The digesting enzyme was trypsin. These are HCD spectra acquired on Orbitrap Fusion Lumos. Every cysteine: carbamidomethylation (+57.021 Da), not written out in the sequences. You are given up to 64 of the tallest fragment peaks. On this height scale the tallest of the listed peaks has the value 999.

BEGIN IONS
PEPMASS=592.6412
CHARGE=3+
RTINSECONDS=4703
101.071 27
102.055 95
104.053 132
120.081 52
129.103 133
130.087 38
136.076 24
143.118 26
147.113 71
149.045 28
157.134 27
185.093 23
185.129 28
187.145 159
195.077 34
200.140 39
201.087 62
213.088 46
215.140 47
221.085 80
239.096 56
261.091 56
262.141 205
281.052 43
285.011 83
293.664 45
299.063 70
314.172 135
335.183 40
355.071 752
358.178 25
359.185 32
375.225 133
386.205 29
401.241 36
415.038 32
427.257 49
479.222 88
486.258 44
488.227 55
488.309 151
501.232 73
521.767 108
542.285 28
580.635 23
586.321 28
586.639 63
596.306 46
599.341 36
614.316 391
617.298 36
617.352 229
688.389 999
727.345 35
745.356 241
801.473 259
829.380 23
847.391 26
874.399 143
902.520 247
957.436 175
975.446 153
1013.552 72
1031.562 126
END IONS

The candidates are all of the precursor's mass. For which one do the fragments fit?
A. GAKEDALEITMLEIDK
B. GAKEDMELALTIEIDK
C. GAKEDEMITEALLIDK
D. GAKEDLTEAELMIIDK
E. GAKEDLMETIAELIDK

It's E: GAKEDLMETIAELIDK. Matched b and y ions stand at 6 for A, 8 for B, 12 for C, 8 for D and 17 for E.

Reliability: 0.99
What each peak is: 688.389 -> y6; 614.316 -> b6; 801.473 -> y7; 902.520 -> y8; 745.356 -> b7; 617.352 -> y5; 262.141 -> y2; 957.436 -> b9-H2O; 187.145 -> int TI-CO; 975.446 -> b9; 488.309 -> y4; 874.399 -> b8; 314.172 -> int IAE; 375.225 -> y3; 129.103 -> y1-H2O; 104.053 -> Imm-M; 1031.562 -> y9; 102.055 -> Imm-E; 479.222 -> b9-H2O 2+; 501.232 -> b5; 1013.552 -> y9-H2O; 147.113 -> y1; 586.639 -> precursor-H2O 3+; 201.087 -> int AE; 261.091 -> int ME; 488.227 -> b9 2+; 120.081 -> b3-H2O 2+; 427.257 -> int IAEL; 215.140 -> int TI; 596.306 -> b6-H2O; 486.258 -> int KEDL; 200.140 -> int AK; 130.087 -> y1-NH3; 401.241 -> y7 2+; 599.341 -> y5-H2O; 727.345 -> b7-H2O; 386.205 -> b4; 586.321 -> a6; 185.129 -> int IA; 157.134 -> int IA-CO; 101.071 -> a2; 185.093 -> b4-NH3 2+